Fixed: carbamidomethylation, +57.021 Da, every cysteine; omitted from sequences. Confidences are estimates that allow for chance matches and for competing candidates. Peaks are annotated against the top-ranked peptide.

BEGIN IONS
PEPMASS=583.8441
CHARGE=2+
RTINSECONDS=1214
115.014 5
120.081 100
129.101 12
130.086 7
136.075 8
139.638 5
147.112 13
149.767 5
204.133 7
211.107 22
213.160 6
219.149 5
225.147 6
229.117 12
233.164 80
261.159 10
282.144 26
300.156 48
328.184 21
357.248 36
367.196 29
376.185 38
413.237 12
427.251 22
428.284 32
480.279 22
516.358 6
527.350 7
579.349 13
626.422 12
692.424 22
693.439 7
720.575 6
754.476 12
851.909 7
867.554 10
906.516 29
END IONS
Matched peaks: 147.112 (y1), 204.133 (y2), 367.196 (y3), 480.279 (y4), 579.349 (y5), 692.424 (y6), 906.516 (y8), 261.159 (b2), 376.185 (b3), 129.101 (y1-18), 130.086 (y1-17), 233.164 (a2), 213.160 (VL internal), 229.117 (LD internal), 328.184 (LDV internal), 427.251 (DVLV internal), 120.081 (immonium F), 136.075 (immonium Y)
Assignment: FLDVLVLYGK
Confidence: firm, 99%
Runners-up: none
Intensity explained: 63%
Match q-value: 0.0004
Protein match: Nck-associated protein 1 homolog (napA, Q869Q3)
Taxon: Dictyostelium discoideum
Precursor neutral mass: 1165.674 Da
Order taken from the database: F1-L2

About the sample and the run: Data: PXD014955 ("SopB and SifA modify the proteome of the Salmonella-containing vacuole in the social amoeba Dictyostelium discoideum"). Species in the dataset: Dictyostelium discoideum and Salmonella enterica subsp. enterica serovar Typhimurium str. 14028S. The study asks how the Salmonella Typhimurium effectors SopB and SifA remodel the Salmonella-containing vacuole in the amoeba Dictyostelium discoideum. Fractions enriched in the vacuoles were isolated from amoebae infected with wild-type, sopB or sifA bacteria and analysed by gel-fractionated shotgun proteomics. The sample: fraction: gel slice 3. Protease used: trypsin. Acquired on Q Exactive with HCD.